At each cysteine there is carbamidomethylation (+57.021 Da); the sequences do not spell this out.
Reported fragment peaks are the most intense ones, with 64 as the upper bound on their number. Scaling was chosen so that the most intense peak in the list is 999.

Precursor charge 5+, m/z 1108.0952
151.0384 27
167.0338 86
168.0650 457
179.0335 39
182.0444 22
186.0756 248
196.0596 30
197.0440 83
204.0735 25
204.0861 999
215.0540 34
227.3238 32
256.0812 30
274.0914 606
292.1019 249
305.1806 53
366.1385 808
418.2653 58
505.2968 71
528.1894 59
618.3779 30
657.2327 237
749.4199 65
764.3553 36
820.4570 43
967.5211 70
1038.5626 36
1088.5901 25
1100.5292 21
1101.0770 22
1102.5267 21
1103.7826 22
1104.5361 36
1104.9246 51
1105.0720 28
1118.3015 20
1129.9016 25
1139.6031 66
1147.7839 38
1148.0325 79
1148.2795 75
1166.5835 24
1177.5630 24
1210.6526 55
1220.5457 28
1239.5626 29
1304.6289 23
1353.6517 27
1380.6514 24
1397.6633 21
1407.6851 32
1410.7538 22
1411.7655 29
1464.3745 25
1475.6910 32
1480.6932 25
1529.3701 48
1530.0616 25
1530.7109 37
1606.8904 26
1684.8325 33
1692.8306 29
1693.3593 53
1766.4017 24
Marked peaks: 305.18 y3, 418.27 y4, 505.30 y5, 618.38 y6, 749.42 y7, 820.46 y8, 967.52 y9, 1038.56 y10, 1139.60 y11, 1210.65 y12, 1410.75 y14, 1606.89 y16, 1177.56 b11-NH3, 168.07 HexNAc-2H2O oxonium, 186.08 HexNAc-H2O oxonium, 204.09 HexNAc oxonium, 366.14 HexHexNAc oxonium, 528.19 Hex2HexNAc oxonium, 1304.63 Y4^3, 1692.83 Y1^2, 1411.77 y14 13C
Best candidate: QLAHQSNSTNIFFSPVSIATAFAMLSLGTK with an N-glycan of about 2353 Da, composition not settled, taking the precursor as the M+2 isotope peak 0.90
Measured neutral mass: 5535.440 Da

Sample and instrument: Experimental condition: material: plasma. Digestion: trypsin. Acquired with HCD fragmentation.